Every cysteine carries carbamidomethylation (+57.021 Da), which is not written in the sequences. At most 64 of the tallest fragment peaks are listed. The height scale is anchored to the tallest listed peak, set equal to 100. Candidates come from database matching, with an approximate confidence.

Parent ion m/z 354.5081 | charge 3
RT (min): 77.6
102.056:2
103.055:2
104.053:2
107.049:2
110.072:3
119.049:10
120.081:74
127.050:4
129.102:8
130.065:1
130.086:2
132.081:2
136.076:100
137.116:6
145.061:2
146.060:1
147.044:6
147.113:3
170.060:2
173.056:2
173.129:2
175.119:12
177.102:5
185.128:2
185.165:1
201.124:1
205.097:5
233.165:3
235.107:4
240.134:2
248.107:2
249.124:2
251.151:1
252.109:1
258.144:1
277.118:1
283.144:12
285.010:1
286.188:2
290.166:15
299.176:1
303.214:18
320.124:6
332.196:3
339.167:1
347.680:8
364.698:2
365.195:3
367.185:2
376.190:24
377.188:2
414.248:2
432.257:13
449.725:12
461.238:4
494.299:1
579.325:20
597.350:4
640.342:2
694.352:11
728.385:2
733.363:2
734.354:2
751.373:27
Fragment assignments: immonium E 102.06, immonium F 120.08, immonium Y 136.08, internal-GD-CO 145.06, internal-GD 173.06, y1+ 175.12, internal-FG-CO 177.10, internal-FG 205.10, internal-EK-H2O 240.13, internal-FE-CO 249.12, internal-EK 258.14, internal-FE 277.12, a2+ 283.14, y2-NH3+ 286.19, y4++ 290.17, y2+ 303.21, internal-FGD 320.12, y5-NH3++ 339.17, y5++ 347.68, y6-H2O++ 367.19, y6++ 376.19, y3-H2O+ 414.25, y3+ 432.26, y7++ 449.73, y4+ 579.33, y5+ 694.35, y6-H2O+ 733.36, y6-NH3+ 734.35, y6+ 751.37
Proposed sequence: YFGDFEKR (secure)
PTMs: none; Calculated mass: 1060.4978 Da

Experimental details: The sample was sourced from Homo sapiens. Sample conditions: material: prostate tissue, FFPE radical prostatectomy; extract: whole cell protein extract, FASP digest; method: super-SILAC spike-in, SAX fractionation, Q Exactive. The digestion used trypsin. The experiment used HCD for fragmentation.